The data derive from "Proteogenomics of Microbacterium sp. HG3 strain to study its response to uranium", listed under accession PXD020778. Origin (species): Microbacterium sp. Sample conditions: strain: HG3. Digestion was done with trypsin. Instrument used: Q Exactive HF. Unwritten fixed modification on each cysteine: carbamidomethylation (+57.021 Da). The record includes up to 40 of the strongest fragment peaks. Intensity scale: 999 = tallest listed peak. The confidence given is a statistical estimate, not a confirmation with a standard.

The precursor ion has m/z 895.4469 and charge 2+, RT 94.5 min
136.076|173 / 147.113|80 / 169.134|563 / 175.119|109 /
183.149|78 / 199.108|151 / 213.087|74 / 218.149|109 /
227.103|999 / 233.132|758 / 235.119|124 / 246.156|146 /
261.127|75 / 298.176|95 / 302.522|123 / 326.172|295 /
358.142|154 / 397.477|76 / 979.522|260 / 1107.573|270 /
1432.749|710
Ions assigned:
mz,ion
175.119,y1 +R
979.522,y9
1107.573,y10 +Q
1432.749,y13 +PEV
227.103,b2 +PE
358.142,b3 +M
199.108,a2
326.172,internal-PEV
Match: PEMPEVQGLSTFLGER
Assignment confidence: 90%
Precursor mass error: +4.3 ppm
Matched intensity: 54%
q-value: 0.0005
Neutral mass: 1788.879 Da
Order taken from the database: P1-E2, P4-V6, G8-E15